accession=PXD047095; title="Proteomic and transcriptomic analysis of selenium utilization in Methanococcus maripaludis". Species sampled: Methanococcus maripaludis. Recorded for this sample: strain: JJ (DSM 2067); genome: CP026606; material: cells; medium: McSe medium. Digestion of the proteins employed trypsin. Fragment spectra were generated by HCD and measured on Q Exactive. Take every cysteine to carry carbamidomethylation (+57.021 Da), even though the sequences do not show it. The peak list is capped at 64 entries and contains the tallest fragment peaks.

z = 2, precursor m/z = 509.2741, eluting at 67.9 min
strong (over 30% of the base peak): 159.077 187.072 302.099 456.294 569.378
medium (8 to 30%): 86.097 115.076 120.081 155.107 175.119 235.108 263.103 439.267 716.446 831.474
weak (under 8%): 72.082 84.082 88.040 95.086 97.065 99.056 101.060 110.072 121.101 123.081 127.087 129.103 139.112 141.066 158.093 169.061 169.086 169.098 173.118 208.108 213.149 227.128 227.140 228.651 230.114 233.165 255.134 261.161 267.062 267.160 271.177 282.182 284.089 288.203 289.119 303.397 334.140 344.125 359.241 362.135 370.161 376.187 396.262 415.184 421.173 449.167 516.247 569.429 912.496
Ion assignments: y1 +R 175.119 | y2 +I 288.203 | y3 +A 359.241 | y4 +P 456.294 | y4^2 228.651 | y5 +L 569.378 | y6 +F 716.446 | y7 +D 831.474 | b2 +DA 187.072 | b3 +D 302.099 | b4 +F 449.167 | y1-NH3 158.093 | y2-NH3 271.177 | y4-NH3 439.267 | b2-H2O 169.061 | b3-H2O 284.089 | a1 88.040 | a2 159.077 | a4 421.173 | internal PA 169.098 | internal FL-CO 233.165 | internal DF-CO 235.108 | internal FL 261.161 | internal DF 263.103 | internal LPA 282.182 | internal ADF 334.140 | internal DFL 376.187 | immonium L/I 86.097 | immonium F 120.081
Hits:
- DADFLPAIR (confidence 99%)
Mods: none
Precursor mass error: +4.5 ppm
Explained intensity: 80%
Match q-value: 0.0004